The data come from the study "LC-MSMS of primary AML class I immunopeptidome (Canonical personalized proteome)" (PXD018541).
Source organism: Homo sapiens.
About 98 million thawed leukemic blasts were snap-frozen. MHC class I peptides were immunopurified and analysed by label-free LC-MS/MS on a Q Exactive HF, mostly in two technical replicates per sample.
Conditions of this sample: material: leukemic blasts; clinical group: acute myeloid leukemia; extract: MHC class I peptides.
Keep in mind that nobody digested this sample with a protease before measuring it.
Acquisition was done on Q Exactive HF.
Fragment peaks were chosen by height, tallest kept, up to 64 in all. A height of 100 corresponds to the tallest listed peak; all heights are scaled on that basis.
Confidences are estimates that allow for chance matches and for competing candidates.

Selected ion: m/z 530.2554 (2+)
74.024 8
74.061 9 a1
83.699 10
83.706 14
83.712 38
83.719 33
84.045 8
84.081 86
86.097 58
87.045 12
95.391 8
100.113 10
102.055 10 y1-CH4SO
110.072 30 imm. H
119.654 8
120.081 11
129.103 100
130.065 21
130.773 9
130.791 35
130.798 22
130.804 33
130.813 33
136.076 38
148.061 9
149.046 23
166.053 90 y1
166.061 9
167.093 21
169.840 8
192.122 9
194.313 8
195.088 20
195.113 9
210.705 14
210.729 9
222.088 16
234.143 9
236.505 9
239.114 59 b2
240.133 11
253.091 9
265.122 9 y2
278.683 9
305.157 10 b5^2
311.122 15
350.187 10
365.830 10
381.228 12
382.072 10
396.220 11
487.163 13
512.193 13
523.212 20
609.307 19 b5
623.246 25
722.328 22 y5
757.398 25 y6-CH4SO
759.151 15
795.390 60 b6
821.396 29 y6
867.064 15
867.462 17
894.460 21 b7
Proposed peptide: THVRDWVM[Oxidation] (0.99)
Chemical formula: C46H70N14O13S; Theoretical neutral mass: 1058.4967 Da; Bonds covered: 5 of 7; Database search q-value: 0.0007; Protein: Protein C-ets-1 (ETS1, P14921); Location: 75-82; Taxon: Homo sapiens; Observed mass: 1058.496 Da; Order taken from the database: T1-H2, R4-D5